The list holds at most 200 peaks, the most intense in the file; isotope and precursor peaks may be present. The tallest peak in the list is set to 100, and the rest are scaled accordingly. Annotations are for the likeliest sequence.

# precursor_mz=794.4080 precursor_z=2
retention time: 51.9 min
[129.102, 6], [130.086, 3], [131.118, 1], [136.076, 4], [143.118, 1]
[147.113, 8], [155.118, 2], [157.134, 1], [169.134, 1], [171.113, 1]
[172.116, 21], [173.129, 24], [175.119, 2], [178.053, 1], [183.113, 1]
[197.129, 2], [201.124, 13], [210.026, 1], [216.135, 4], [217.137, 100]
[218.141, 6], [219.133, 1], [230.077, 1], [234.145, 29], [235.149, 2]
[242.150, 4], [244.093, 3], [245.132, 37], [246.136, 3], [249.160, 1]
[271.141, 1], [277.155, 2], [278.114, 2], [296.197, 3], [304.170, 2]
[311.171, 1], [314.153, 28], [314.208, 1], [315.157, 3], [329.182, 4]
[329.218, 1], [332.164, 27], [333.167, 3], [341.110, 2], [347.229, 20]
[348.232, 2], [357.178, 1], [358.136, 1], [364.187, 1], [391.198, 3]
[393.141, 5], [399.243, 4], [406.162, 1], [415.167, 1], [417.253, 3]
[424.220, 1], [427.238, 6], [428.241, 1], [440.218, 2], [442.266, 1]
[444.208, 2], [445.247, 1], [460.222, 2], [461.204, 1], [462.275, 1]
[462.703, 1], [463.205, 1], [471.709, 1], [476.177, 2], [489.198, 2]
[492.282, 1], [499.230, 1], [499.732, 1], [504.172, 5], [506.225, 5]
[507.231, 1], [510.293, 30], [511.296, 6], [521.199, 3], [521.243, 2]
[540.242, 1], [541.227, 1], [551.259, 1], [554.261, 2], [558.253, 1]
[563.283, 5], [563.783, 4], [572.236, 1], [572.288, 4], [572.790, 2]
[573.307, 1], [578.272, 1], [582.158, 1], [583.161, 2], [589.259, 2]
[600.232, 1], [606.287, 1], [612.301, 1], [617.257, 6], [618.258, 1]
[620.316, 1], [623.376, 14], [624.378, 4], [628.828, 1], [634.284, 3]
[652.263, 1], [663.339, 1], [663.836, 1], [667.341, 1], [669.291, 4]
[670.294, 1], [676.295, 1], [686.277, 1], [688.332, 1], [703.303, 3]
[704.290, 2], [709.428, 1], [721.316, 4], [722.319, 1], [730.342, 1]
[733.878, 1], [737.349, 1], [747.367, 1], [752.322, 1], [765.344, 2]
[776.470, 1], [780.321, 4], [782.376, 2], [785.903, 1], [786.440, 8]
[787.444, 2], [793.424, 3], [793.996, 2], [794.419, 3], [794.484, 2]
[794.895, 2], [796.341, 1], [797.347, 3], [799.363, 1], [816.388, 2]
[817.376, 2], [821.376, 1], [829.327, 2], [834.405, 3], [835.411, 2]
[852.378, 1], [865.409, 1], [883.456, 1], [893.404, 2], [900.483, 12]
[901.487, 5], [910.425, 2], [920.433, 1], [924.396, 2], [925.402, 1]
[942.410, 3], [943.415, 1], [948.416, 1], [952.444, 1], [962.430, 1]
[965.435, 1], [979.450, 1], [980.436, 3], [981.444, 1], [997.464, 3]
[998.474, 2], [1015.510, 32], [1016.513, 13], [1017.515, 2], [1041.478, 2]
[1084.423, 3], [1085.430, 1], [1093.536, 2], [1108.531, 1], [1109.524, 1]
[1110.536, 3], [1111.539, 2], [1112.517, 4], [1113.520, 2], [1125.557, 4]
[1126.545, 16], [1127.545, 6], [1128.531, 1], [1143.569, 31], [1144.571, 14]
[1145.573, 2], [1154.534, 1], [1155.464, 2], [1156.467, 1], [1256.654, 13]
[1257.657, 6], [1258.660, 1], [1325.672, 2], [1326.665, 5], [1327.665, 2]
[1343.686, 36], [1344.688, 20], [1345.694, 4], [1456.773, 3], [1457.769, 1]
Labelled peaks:
ion	m/z
y1 +K	147.113
y2 +S	234.145
y3 +L	347.229
y4 +Y	510.293
y5 +L	623.376
y6 +Y	786.440
y7 +N	900.483
y8 +D	1015.510
y9 +Q	1143.569
y9^2	572.288
y10 +L	1256.654
y10^2	628.828
y11 +S	1343.686
y12 +L	1456.773
b2 +ML	245.132
b3 +S	332.164
b4 +L	445.247
b5 +Q	573.307
b6 +D	688.332
b8 +NY	965.435
y1-H2O	129.102
y1-NH3	130.086
y2-H2O	216.135
y3-H2O	329.218
y4-H2O	492.282
y7-NH3	883.456
y9-H2O	1125.557
y9-NH3	1126.545
y9-H2O^2	563.283
y10-NH3^2	620.316
y11-H2O	1325.672
y11-NH3	1326.665
y11-H2O^2	663.339
b3-H2O	314.153
b4-H2O	427.238
b8-NH3	948.416
a2	217.137
a3	304.170
a4	417.253
int. LS-CO	173.129
int. LS-H2O	183.113
int. LS	201.124
int. DN	230.077
int. LQ	242.150
int. QD	244.093
int. YL-CO	249.160
int. YL	277.155
int. NY	278.114
int. LSL-H2O	296.197
int. SLQ-H2O	311.171
int. LSL	314.208
int. SLQ	329.182
int. LQD	357.178
int. QDN	358.136
int. YLS	364.187
int. NYL	391.198
int. DNY	393.141
int. YLY	440.218
int. LSLQ	442.266
int. SLQD	444.208
int. DNYL	506.225
int. QDNY	521.199
int. NYLY	554.261
imm Y	136.076
a2 isotope	218.141
y2 isotope	235.149
b2 isotope	246.136
b3-H2O isotope	315.157
b3 isotope	333.167
y3 isotope	348.232
b4-H2O isotope	428.241
int. DNYL isotope	507.231
y4 isotope	511.296
y9-H2O^2 isotope	563.783
y9^2 isotope	572.790
y5 isotope	624.378
y11-H2O^2 isotope	663.836
y6 isotope	787.444
y7 isotope	901.487
y8 isotope	1016.513
y8 2nd isotope	1017.515
y9-NH3 isotope	1127.545
y9 isotope	1144.571
y9 2nd isotope	1145.573
y10 isotope	1257.657
y10 2nd isotope	1258.660
y11-NH3 isotope	1327.665
y11 isotope	1344.688
y11 2nd isotope	1345.694
y12 isotope	1457.769
ID: MLSLQDNYLYLSK
Confidence in the match: 0.99
Other candidates: none found
PTMs: none
Intensity explained: 78%
Bonds covered: 12 of 12
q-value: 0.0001
Taxon: Synechocystis sp.

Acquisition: Organism of origin: Synechocystis sp. PCC 6803 substr. GT-I. Sample details: strain: PCC 6803 substrain GT-I; material: cells; medium: BG-11; setting: turbidostat photobioreactor, artificial day-night light regime, 7% CO2. The digest was prepared with trypsin. Acquisition: HCD on Q Exactive HF.